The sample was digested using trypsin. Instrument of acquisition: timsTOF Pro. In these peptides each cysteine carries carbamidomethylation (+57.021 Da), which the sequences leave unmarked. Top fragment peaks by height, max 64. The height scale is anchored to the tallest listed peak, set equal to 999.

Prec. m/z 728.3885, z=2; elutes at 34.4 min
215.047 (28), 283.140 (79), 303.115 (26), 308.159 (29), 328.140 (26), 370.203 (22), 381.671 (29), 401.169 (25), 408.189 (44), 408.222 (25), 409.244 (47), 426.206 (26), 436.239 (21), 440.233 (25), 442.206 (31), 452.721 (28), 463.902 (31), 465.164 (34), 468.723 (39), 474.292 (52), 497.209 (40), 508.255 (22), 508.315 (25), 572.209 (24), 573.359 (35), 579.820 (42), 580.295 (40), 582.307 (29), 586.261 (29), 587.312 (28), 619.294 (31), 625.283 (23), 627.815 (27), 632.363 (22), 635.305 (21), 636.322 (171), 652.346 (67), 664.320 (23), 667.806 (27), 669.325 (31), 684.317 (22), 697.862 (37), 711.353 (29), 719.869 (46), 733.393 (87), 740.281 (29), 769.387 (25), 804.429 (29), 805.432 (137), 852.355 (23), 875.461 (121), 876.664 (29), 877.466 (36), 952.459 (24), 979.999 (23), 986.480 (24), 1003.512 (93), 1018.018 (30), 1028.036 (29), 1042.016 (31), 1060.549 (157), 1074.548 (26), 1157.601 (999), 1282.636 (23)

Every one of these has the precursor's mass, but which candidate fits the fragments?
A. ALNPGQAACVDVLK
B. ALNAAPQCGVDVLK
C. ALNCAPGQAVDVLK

The answer is A, ALNPGQAACVDVLK.

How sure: very high
Fragment matches: 474.29: y4; 573.36: y5; 733.39: y6; 804.43: y7; 875.46: y8; 1003.51: y9; 1060.55: y10; 1157.60: y11; 636.32: y12²⁺; 652.35: b7; 986.48: y9-NH3; 627.82: y12-NH3²⁺; 635.31: b7-NH3; 719.87: prec-NH3²⁺; 283.14: internal-PGQ; 303.12: internal-AAC